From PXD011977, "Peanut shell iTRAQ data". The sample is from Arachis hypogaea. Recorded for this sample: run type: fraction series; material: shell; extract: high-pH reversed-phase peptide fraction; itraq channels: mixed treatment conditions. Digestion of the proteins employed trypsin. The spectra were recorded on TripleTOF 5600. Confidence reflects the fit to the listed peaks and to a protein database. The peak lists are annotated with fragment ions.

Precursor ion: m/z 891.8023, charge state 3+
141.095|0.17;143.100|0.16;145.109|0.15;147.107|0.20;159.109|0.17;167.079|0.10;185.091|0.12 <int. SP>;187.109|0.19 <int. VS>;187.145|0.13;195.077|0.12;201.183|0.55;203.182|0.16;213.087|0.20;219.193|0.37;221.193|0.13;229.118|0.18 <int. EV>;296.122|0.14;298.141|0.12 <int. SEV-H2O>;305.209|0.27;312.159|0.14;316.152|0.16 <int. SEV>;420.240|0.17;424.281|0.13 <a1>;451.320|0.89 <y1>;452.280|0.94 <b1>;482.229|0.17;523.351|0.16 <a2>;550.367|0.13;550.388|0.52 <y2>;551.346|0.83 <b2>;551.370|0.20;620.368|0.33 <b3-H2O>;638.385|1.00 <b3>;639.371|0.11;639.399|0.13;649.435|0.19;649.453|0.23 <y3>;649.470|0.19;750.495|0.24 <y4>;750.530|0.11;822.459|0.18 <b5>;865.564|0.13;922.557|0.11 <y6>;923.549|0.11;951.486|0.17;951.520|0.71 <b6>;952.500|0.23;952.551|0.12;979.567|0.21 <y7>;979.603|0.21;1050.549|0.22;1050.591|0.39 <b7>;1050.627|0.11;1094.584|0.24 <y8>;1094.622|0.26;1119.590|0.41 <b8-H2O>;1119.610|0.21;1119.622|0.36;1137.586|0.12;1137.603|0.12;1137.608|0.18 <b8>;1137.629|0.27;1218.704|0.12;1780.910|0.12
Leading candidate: (itraq8)-FVSPSEVSVETLDGGN(deam)TVVK(itraq8)
Chance of being right: 95%
Modifications: an iTRAQ 8-plex tag on the N-terminus, deamidation on N16 and an iTRAQ 8-plex tag on K20; Elemental formula: C104[13C]14H193N27[15N]2O40; Calculated monoisotopic mass: 2672.4370 Da; Precursor mass error: -19.4 ppm; Bond coverage: 14 of 19; Order taken from the database: P4-S5, V9-L12, G15-N16